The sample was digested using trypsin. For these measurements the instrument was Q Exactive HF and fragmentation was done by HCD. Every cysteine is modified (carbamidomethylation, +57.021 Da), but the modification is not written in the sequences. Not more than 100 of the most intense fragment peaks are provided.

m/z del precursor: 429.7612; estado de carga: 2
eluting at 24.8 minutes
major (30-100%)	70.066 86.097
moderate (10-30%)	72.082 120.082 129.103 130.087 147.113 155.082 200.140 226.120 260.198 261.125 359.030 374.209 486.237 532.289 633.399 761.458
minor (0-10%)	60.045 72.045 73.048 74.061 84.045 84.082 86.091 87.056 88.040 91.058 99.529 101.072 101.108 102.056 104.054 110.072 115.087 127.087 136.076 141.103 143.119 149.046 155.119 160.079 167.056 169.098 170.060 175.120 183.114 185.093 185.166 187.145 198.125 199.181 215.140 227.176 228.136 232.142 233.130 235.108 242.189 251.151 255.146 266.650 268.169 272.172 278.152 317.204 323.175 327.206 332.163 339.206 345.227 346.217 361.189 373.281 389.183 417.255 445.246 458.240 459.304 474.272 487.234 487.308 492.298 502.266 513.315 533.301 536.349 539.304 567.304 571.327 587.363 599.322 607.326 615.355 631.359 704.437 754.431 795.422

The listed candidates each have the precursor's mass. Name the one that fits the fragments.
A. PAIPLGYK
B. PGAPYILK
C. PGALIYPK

Option B. How many b and y ions match? 3 for A, 13 for B and 9 for C.

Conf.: 99%
Ion assignments: 70.07 is immonium P | 84.08 is immonium K-NH3 | 86.10 is immonium L/I | 101.11 is immonium K | 127.09 is a2 | 129.10 is y1-H2O | 130.09 is y1-NH3 | 136.08 is immonium Y | 141.10 is int. AP-CO | 147.11 is y1 | 155.08 is b2 | 169.10 is int. AP | 198.13 is a3 | 199.18 is int. IL-CO | 226.12 is b3 | 227.18 is int. IL | 233.13 is int. PY-CO | 242.19 is y2-H2O | 260.20 is y2 | 261.13 is int. PY | 317.20 is y5^2 | 323.18 is b4 | 332.16 is int. APY | 373.28 is y3 | 374.21 is int. PYI | 389.18 is int. GAPY | 445.25 is int. APYI | 458.24 is a5 | 486.24 is b5 | 536.35 is y4 | 571.33 is a6 | 599.32 is b6 | 633.40 is y5 | 704.44 is y6 | 761.46 is y7